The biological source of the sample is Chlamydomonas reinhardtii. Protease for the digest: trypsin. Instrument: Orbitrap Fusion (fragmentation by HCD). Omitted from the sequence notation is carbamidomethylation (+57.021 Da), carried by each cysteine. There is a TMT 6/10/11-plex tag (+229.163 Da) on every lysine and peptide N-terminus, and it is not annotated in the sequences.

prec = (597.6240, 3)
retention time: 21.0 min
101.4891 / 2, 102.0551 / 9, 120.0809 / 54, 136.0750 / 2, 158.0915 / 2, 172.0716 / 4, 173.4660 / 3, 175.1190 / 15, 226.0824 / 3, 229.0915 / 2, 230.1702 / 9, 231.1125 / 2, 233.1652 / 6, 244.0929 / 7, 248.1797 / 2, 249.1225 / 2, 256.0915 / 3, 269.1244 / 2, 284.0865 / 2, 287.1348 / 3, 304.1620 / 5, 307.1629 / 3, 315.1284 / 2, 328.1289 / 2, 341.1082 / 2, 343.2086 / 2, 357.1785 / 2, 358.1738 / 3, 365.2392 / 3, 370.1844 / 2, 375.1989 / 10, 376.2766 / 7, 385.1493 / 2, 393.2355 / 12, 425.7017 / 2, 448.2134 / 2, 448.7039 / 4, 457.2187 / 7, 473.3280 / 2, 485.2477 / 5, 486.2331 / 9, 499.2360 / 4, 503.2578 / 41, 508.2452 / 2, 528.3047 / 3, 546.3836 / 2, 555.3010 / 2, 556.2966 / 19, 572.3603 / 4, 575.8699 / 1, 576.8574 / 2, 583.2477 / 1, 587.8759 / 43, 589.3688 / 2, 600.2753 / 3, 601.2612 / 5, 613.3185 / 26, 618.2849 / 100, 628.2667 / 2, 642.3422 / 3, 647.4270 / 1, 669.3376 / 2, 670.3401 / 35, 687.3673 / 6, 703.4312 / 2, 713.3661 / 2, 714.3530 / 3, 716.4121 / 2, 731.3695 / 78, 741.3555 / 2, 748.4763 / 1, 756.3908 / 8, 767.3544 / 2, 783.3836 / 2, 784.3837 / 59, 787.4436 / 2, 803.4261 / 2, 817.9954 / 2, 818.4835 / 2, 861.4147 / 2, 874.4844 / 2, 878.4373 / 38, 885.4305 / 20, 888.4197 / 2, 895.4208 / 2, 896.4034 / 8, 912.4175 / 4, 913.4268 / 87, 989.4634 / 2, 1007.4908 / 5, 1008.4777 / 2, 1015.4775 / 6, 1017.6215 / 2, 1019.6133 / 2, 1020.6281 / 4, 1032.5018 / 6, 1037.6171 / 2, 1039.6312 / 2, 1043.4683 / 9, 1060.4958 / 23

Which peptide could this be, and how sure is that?
1. YYGGNEFIDQAER - almost certain

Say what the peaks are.
102.06 → imm. E
120.08 → imm. F
136.08 → imm. Y
158.09 → y1-17
172.07 → internal GN
175.12 → y1
226.08 → internal NE-18
229.09 → internal GGN
230.17 → cleaved tag
244.09 → internal NE
287.13 → y2-17
304.16 → y2
315.13 → internal DQA
357.18 → internal IDQ
358.17 → y3-17
365.24 → a1
375.20 → y3
393.24 → b1
485.25 → y4-18
486.23 → y4-17
503.26 → y4
528.30 → a2
556.30 → b2
600.28 → y5-18
601.26 → y5-17
613.32 → b3
618.28 → y5
642.34 → a4
670.34 → b4
731.37 → y6
756.39 → a5
767.35 → b5-17
784.38 → b5
861.41 → y7-17
878.44 → y7
885.43 → a6
895.42 → b6-18
896.40 → b6-17
913.43 → b6
989.46 → y8-18
1032.50 → a7
1043.47 → b7-17
1060.50 → b7

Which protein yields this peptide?
Serine hydroxymethyltransferase (shmt, Q8W4V3), residues 117 to 129.